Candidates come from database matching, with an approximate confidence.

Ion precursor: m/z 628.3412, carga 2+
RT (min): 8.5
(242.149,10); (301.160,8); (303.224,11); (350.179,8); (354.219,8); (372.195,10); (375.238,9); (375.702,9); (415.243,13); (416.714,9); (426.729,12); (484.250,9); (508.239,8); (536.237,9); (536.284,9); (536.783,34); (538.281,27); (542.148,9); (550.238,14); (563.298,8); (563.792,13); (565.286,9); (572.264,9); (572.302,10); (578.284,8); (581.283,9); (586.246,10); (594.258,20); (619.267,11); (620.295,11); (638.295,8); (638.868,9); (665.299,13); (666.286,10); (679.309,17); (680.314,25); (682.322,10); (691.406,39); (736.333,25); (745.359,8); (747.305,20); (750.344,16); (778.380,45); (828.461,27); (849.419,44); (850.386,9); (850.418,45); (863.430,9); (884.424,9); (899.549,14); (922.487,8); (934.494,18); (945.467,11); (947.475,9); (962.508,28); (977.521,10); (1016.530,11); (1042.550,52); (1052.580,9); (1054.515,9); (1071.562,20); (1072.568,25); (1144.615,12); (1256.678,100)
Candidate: LANEHNVALFK
Conf.: 0.99
Runners-up: nothing close
Error: -3.4 ppm; Matched intensity: 31%; Bond coverage: 7 of 10; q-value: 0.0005; Protein: Importin-5 (Ipo5, Q8BKC5); Residues: 202-212; Species: Mus musculus; Residues the ladder does not order: L1-A2, N3-E4, F10-K11
Ion assignments:
(242.149,10) [?]; (301.160,8) [?]; (303.224,11) [?]; (350.179,8) [?]; (354.219,8) [?]; (372.195,10) [?]; (375.238,9) [?]; (375.702,9) [?]; (415.243,13) [?]; (416.714,9) [?]; (426.729,12) [?]; (484.250,9) [?]; (508.239,8) [?]; (536.237,9) [?]; (536.284,9) [y9^2]; (536.783,34) [?]; (538.281,27) [?]; (542.148,9) [?]; (550.238,14) [?]; (563.298,8) [y10-NH3^2]; (563.792,13) [?]; (565.286,9) [?]; (572.264,9) [?]; (572.302,10) [?]; (578.284,8) [?]; (581.283,9) [?]; (586.246,10) [?]; (594.258,20) [?]; (619.267,11) [?]; (620.295,11) [?]; (638.295,8) [?]; (638.868,9) [?]; (665.299,13) [?]; (666.286,10) [?]; (679.309,17) [b6]; (680.314,25) [?]; (682.322,10) [?]; (691.406,39) [y6]; (736.333,25) [?]; (745.359,8) [?]; (747.305,20) [?]; (750.344,16) [?]; (778.380,45) [b7]; (828.461,27) [y7]; (849.419,44) [b8]; (850.386,9) [?]; (850.418,45) [b8 13C]; (863.430,9) [?]; (884.424,9) [?]; (899.549,14) [?]; (922.487,8) [?]; (934.494,18) [?]; (945.467,11) [b9-NH3]; (947.475,9) [?]; (962.508,28) [b9]; (977.521,10) [?]; (1016.530,11) [?]; (1042.550,52) [?]; (1052.580,9) [?]; (1054.515,9) [y9-NH3]; (1071.562,20) [y9]; (1072.568,25) [y9 13C]; (1144.615,12) [?]; (1256.678,100) [?]

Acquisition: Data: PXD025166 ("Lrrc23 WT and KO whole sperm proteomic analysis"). Source organism: Mus musculus. Sperm lysed in 6 M urea, methanol-chloroform precipitation, Rapigest, DTT reduction, iodoacetamide alkylation, in-solution trypsin digestion, C18 tip cleanup; nanoLC C18 18-min gradient on timsTOF Pro, positive mode. Conditions of this sample: material: sperm; genotype: Lrrc23 knockout; extract: urea lysate, trypsin digest. Proteolysis: trypsin. Instrument used: timsTOF Pro.